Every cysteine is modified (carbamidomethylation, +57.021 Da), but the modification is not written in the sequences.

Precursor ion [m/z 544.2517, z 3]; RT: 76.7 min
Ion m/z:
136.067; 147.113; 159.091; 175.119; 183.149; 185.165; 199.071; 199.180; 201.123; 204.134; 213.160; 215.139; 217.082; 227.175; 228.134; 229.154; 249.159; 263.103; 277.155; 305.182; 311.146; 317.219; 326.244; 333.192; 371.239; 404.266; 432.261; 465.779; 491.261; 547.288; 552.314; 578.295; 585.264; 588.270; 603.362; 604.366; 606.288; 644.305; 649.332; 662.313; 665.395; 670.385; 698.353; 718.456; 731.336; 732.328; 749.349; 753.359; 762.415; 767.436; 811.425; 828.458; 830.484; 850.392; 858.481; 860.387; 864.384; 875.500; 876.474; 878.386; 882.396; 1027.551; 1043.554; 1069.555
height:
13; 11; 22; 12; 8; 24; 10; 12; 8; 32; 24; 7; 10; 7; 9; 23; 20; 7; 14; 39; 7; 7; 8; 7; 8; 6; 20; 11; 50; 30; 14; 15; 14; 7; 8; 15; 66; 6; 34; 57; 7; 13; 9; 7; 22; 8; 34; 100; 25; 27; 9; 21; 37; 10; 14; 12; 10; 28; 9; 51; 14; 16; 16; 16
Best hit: KGFVDDSEFDWTGK (99%)
Cleavages seen: 11 of 13
Peak identities: 147.11 is y1 | 159.09 is immonium W | 199.07 is internal SE-H2O | 204.13 is y2 | 217.08 is internal SE | 263.10 is internal FD | 305.18 is y3 | 333.19 is b3 | 404.27 is a4 | 432.26 is b4 | 491.26 is y4 | 547.29 is b5 | 606.29 is y5 | 644.31 is b6-H2O | 662.31 is b6 | 731.34 is b7-H2O | 749.35 is b7 | 753.36 is y6 | 850.39 is a8 | 864.38 is y7-H2O | 878.39 is b8 | 882.40 is y7

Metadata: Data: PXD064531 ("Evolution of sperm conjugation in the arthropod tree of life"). Sample details: organism: Cuerna striata; material: spermatostyles (pooled from several males); extract: SDS-PAGE gel slice, in-gel tryptic digest; fraction: gel slice 2. Proteolytic enzyme: trypsin. Instrument used: Orbitrap Fusion Lumos.